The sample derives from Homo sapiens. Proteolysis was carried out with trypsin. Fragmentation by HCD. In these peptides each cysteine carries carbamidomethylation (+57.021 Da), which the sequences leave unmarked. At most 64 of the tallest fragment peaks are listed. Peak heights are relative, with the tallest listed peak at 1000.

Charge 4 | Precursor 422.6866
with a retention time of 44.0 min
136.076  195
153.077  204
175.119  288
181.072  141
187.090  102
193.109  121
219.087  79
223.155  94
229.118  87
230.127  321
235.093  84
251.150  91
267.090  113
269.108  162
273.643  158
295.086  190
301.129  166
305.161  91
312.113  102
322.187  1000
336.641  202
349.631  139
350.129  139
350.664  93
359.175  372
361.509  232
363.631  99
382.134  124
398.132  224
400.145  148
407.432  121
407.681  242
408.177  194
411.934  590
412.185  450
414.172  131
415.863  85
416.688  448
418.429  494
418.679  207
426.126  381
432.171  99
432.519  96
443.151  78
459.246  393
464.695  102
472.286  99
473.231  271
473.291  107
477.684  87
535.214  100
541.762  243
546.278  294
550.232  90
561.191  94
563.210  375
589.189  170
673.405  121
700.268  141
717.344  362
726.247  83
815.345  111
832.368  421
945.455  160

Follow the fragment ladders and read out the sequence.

Precursor m/z 422.6866 at 4+ works out to 1686.717 Da neutral mass.

The y-ion series, read from the C-terminus, with a start of 19.018 (water plus a proton):
y1 175.119: +156.101 = R
y2 322.187: +147.068 = F
y3 459.246: +137.059 = H
y4 546.278: +87.032 = S
y6 717.344: +171.066 = possibly G + N
y7 832.368: +115.024 = D
y8 945.455: +113.087 = L/I
Step from the final y ion to the whole peptide (MH+): 742.27 = a stretch that the mass alone does not identify

The b ladder begins at 1.007 (a proton) and is read from the N-terminus:
b1 181.072: +180.065 = H with the terminal +43.01
b2 312.113: +131.041 = M
b3 443.151: +131.038 = M

Across the two ladders, b 443.151 to the complement of y 945.455: 300.13 = possibly H + Y, or N + W

Partial sequence: [Carbamyl]-HMM{300.13}LD{171.066}SHFR. Read L as L or I.

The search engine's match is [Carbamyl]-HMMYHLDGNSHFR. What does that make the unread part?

300.13 Da is YH, whose residues add up to 300.122.
171.066 Da is GN, whose residues add up to 171.064.
Calculated mass 1686.714 Da; observed 1686.717 Da.

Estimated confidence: confident
Labelled peaks: imm. Y (136.076) | a1 (153.077) | y1 (175.119) | b1 (181.072) | internal-HL-28 (223.155) | internal-LD (229.118) | y3^2 (230.127) | internal-HL (251.150) | y4^2 (273.643) | internal-YH (301.129) | y2-17 (305.161) | b2 (312.113) | y2 (322.187) | y6-17^2 (350.664) | y6^2 (359.175) | y9^3 (361.509) | y7-18^2 (407.681) | y7-17^2 (408.177) | y10^3 (415.863) | y7^2 (416.688) | parent-17^4 (418.429) | parent-17^4+i (418.679) | internal-MYH (432.171) | b3 (443.151) | y3 (459.246) | y8^2 (473.231) | y9^2 (541.762) | y4 (546.278) | b9-17^2 (563.210) | y6 (717.344) | y7-17 (815.345) | y7 (832.368) | y8 (945.455)